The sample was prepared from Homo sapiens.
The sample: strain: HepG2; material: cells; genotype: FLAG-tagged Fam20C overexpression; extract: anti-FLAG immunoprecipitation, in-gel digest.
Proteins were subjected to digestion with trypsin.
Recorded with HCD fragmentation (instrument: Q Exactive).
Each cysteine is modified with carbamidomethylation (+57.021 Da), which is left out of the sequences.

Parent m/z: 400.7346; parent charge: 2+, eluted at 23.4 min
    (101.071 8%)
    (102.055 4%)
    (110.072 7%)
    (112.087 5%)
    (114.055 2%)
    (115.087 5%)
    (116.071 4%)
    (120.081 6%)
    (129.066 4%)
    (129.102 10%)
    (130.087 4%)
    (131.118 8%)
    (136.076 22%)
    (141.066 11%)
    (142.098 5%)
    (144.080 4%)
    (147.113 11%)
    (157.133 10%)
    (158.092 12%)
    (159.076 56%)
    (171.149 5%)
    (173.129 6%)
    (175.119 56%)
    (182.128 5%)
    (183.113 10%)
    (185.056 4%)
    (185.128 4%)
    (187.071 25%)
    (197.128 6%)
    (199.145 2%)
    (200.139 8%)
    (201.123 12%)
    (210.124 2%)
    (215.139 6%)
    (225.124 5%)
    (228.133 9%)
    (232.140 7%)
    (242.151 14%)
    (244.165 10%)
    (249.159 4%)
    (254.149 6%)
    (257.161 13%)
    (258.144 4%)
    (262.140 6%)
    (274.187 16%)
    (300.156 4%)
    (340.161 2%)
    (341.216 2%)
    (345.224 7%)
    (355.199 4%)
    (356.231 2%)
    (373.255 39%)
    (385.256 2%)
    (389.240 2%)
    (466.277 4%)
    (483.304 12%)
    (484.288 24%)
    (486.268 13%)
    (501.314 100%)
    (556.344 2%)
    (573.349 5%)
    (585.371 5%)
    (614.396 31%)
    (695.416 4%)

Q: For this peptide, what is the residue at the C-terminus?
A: R, arginine.

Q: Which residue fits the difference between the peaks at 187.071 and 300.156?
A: Here the gap is 113.085, a match for leucine or isoleucine (L/I) with its residue mass of 113.084.

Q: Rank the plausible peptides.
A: DAIQVVR
Confidence in the match: firm

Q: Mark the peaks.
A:
| m/z | ion |
|---|---|
| 101.071 | imm(Q) |
| 112.087 | imm(R-NH3) |
| 157.133 | internal AI-CO |
| 158.092 | y1-NH3 |
| 159.076 | a2 |
| 171.149 | internal VV-CO |
| 175.119 | y1 |
| 185.128 | internal AI |
| 187.071 | b2 |
| 199.145 | internal VV |
| 200.139 | internal QV-CO |
| 228.133 | internal QV |
| 242.151 | internal IQ |
| 257.161 | y2-NH3 |
| 274.187 | y2 |
| 300.156 | b3 |
| 341.216 | internal IQV |
| 356.231 | y3-NH3 |
| 373.255 | y3 |
| 483.304 | y4-H2O |
| 484.288 | y4-NH3 |
| 501.314 | y4 |
| 614.396 | y5 |

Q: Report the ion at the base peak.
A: Peak at m/z 501.314, assigned y4: the last 4 residues (QVVR), charge 1+.

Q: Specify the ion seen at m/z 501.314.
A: m/z 501.314 = y4; the last 4 residues (QVVR), charge 1+.

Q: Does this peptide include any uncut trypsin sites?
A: No site was missed.